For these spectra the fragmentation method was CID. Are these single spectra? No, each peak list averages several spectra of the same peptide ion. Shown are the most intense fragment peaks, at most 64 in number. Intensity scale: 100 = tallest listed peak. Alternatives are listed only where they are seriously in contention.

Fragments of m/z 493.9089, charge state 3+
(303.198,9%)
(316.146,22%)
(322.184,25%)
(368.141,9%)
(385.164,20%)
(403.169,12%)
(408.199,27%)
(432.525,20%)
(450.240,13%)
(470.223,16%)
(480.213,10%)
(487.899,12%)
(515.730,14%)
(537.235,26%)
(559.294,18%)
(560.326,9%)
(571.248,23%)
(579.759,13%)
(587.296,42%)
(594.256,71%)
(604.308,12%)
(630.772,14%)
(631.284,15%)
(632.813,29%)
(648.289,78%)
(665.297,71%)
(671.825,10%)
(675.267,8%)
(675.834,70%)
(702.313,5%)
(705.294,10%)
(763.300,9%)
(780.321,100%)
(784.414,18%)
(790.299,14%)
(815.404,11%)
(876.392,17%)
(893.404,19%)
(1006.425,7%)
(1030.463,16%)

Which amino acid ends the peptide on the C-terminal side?
Arginine, i.e. R.

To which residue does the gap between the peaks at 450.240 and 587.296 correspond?
gap=137.056; residue=histidine (H); residue mass=137.059

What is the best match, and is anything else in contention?
AIHQHLDAGGSMSR
Estimated probability: 99%

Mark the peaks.
| m/z | ion |
|---|---|
| 322.184 | b3 |
| 408.199 | b7^2 |
| 432.525 | y12^3 |
| 450.240 | b4 |
| 470.223 | y13^3 |
| 480.213 | y4 |
| 487.899 | parent-H2O^3 |
| 515.730 | y10^2 |
| 537.235 | y5 |
| 559.294 | a5 |
| 571.248 | y11-NH3^2 |
| 579.759 | y11^2 |
| 587.296 | b5 |
| 594.256 | y6 |
| 648.289 | y12^2 |
| 665.297 | y7 |
| 763.300 | y8-NH3 |
| 780.321 | y8 |
| 815.404 | b7 |
| 876.392 | y9-NH3 |
| 893.404 | y9 |
| 1030.463 | y10 |